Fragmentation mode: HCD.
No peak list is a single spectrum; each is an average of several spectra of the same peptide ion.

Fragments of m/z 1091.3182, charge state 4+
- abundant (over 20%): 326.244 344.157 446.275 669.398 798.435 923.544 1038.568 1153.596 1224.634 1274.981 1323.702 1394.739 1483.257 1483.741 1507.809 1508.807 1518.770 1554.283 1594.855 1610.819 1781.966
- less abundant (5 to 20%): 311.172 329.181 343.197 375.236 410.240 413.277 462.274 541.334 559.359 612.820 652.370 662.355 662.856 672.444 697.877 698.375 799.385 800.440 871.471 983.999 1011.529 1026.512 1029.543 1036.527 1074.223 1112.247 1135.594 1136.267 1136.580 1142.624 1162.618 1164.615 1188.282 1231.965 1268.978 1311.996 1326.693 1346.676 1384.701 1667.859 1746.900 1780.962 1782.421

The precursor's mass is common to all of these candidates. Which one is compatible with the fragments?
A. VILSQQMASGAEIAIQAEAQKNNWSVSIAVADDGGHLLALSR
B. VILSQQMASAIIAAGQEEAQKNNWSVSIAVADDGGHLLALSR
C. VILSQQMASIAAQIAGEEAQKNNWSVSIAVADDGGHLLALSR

Pick B, VILSQQMASAIIAAGQEEAQKNNWSVSIAVADDGGHLLALSR. For the b and y ions, the match counts are 30 for A, 36 for B and 33 for C.

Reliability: 99%
Peak annotations:
1224.634 y12
1394.739 y14
1323.702 y13
1153.596 y11
923.544 y9
1483.741 y28^2+ iso1
326.244 b3
1594.855 y16
1038.568 y10
1554.283 y30^2+
446.275 y4
1508.807 y15 iso1
669.398 b6
1518.770 y29^2+
344.157 internal SQQ
1781.966 y18 iso1
1483.257 y28^2+
1610.819 y31^2+
1507.809 y15
559.359 y5
1188.282 y35^3+
800.440 b7
413.277 b4
1164.615 y34^3+
697.877 y14^2+
698.375 y14^2+ iso1
375.236 y3
612.820 y12^2+
1074.223 y31^3+
1136.580 y11-NH3
329.181 internal LSQ
541.334 b5
1135.594 y33^3+
1036.527 y30^3+
1780.962 y18
1011.529 b10-H2O
672.444 y6
871.471 b8
662.856 y13^2+ iso1
662.355 y13^2+
1231.965 y36^3+
1029.543 b10
311.172 internal LSQ-H2O
343.197 internal ASAI
1384.701 b26^2+
462.274 y9^2+
1142.624 b11
652.370 b6-NH3